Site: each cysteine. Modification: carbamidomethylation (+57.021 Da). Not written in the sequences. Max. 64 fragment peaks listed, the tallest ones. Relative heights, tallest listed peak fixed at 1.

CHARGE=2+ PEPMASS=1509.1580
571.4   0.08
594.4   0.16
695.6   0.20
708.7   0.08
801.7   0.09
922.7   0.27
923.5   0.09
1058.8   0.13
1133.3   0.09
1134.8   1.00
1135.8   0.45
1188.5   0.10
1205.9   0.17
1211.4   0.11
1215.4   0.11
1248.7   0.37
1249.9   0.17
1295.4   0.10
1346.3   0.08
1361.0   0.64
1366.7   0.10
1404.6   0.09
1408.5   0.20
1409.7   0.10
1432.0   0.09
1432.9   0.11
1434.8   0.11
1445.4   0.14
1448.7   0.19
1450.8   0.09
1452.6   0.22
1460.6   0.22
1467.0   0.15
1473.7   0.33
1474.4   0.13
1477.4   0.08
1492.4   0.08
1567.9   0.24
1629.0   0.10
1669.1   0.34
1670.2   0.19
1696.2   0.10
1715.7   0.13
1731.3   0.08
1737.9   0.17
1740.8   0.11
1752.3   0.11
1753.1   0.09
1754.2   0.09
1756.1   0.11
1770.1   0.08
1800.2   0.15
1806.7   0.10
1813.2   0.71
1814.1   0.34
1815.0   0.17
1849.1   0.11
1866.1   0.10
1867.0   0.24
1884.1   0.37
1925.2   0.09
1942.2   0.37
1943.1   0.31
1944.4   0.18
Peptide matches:
- DSSWNGATGSIEGSTTW[Dioxidation]NPDGGLTFDGAGK, toss-up
Measured neutral mass: 3016.301 Da
Annotated peaks:
  1134.8 y12
  1813.2 y18
  1135.8 y12 M+1
  1942.2 y19
  1884.1 b18
  1248.7 y13
  1814.1 y18 M+1
  1669.1 y16
  1943.1 y19 M+1
  922.7 y10
  1567.9 y15
  1867.0 b18-NH3
  1408.5 y28++
  695.6 y7
  1670.2 y16 M+1
  1205.9 b12
  1249.9 y13 M+1
  594.4 y6
  1467.0 y14
  1058.8 b11-H2O
  1432.9 b15-H2O
  1756.1 y17
  1188.5 b12-NH3
  1866.1 b18-H2O
  1450.8 b15
  923.5 y10 M+1
  801.7 b8-H2O
  1770.1 b17

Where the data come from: Sample origin: Selaginella moellendorffii. Sample details: run type: fraction series; material: green tissue; extract: native protein extract, size exclusion chromatography; fraction: SEC fraction 30. The proteins were cleaved with trypsin. Mass spectrometer: Orbitrap Fusion Lumos. Fragment tolerance: 0.5 m/z.